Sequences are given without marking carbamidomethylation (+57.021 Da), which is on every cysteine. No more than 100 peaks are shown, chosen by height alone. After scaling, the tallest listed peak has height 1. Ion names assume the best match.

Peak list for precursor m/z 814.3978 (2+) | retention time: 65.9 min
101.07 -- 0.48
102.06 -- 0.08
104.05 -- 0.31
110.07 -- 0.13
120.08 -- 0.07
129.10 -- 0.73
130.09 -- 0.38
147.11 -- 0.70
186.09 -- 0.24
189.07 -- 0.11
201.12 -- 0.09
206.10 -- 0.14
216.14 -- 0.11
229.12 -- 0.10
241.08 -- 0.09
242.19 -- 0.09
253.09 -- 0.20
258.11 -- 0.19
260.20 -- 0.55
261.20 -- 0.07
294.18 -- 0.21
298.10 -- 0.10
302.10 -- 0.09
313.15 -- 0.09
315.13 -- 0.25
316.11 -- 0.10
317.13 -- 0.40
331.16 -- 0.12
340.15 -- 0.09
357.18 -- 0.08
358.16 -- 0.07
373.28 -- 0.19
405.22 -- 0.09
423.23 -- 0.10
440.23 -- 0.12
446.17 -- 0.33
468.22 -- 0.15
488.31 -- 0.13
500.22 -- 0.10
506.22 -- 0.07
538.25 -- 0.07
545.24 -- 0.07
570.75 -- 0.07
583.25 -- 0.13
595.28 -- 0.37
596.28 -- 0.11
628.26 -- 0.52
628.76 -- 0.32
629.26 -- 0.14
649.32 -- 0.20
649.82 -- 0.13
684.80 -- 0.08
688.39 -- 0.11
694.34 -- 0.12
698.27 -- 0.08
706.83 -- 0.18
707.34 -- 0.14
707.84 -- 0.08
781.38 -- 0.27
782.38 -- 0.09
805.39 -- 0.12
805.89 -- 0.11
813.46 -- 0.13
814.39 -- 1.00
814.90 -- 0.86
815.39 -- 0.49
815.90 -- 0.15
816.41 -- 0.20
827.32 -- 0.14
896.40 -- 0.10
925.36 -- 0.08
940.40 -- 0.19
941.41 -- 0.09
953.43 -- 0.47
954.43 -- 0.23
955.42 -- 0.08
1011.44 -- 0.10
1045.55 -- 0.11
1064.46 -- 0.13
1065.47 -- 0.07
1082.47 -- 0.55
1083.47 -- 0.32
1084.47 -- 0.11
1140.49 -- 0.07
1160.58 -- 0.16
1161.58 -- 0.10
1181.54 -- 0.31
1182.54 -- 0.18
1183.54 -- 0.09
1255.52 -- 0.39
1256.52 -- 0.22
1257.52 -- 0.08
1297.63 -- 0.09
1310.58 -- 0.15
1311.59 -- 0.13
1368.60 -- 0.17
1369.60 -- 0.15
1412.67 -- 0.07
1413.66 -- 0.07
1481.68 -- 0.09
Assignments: y1 +K 147.11; y2 +L 260.20; y3 +I 373.28; y4 +D 488.31; y6 +AE 688.39; y9 +DEI 1045.55; y10 +D 1160.58; y11 +H 1297.63; y11^2 649.32; y12 +D 1412.67; y12^2 706.83; b2 +SK 216.14; b3 +D 331.16; b4 +H 468.22; b5 +D 583.25; b6 +D 698.27; b7 +E 827.32; b8 +I 940.40; b9 +A 1011.44; b9^2 506.22; b10 +E 1140.49; b10^2 570.75; b11 +D 1255.52; b11^2 628.26; b12 +I 1368.60; b12^2 684.80; b13 +L 1481.68; y1-18 129.10; y1-17 130.09; y2-18 242.19; b3-18 313.15; a4 440.23; precursor-18^2 805.39; internal DEI-18 340.15; internal DEI 358.16; E immonium 102.06; H immonium 110.07; y2 iso1 261.20; b11^2 iso1 628.76; b11^2 iso2 629.26; y11^2 iso1 649.82; y12^2 iso1 707.34; y12^2 iso2 707.84; precursor-18^2 iso1 805.89; b8 iso1 941.41; y10 iso1 1161.58; b11 iso1 1256.52; b11 iso2 1257.52; b12 iso1 1369.60
Match: SKDHDDEIAEDILK (prob. 99%)
Explained intensity: 44%
Bonds covered: 12 of 13
Protein: DNA-directed RNA polymerase (RPO41, A0A1D8PCA4)
Location: 266-279
Precursor neutral mass: 1626.781 Da
Likely co-fragmented peptide: MGQEVEGDSVGDEFK (2+, m/z 813.85): b2 189.07; y2 294.18; b3 317.13; y3 423.23; b4 446.17; y4 538.25; b5 545.24; y5 595.28; y6 694.34; y7 781.38; y8 896.40; y9 953.43; y10 1082.47; y11 1181.54; y12 1310.58

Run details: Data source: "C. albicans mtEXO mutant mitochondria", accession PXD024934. Sample: Candida albicans. Sample details: material: isolated mitochondria; extract: FASP trypsin digest. Proteolytic enzyme: trypsin. Instrument: LTQ Orbitrap Elite, HCD.